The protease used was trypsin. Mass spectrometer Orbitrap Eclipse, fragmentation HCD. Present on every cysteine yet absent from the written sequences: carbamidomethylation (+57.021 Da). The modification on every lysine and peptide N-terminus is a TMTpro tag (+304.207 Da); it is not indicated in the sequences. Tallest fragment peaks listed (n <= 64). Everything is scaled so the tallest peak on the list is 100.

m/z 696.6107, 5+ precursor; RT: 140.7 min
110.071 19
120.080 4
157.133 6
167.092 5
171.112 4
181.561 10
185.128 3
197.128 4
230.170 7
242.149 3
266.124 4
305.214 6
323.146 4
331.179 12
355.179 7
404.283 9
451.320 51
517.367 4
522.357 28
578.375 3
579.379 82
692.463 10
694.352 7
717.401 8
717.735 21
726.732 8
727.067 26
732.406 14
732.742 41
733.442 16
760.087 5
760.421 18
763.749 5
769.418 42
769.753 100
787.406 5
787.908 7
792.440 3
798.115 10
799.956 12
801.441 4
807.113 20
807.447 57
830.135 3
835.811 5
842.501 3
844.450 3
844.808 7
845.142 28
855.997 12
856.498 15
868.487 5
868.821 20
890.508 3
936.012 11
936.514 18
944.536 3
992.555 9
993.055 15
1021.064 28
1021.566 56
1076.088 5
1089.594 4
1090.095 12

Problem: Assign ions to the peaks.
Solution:
m/z 769.753: b18 3+ 13C
m/z 579.379: y3
m/z 1021.566: b16 2+ 13C
m/z 451.320: y1
m/z 769.418: b18 3+
m/z 1021.064: b16 2+
m/z 522.357: y2
m/z 807.113: b19 3+
m/z 110.071: imm(H)
m/z 936.514: b14 2+ 13C
m/z 733.442: b4
m/z 993.055: b15 2+ 13C
m/z 856.498: b13 2+ 13C
m/z 855.997: b13 2+
m/z 936.012: b14 2+
m/z 692.463: y4
m/z 404.283: b1
m/z 992.555: b15 2+
m/z 726.732: b17 3+
m/z 844.808: b20 3+
m/z 305.214: whole tag
m/z 868.487: b21 3+
m/z 517.367: b2
m/z 120.080: imm(F)
m/z 1089.594: b17 2+
m/z 323.146: internal GHQ
m/z 242.149: internal AIG
m/z 944.536: b6

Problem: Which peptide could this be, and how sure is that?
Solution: VLSEPNPRPVFGICLGHQLLALAIGAK (confident)

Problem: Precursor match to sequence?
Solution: The computed m/z is 696.6101; the error is therefore +0.8 ppm.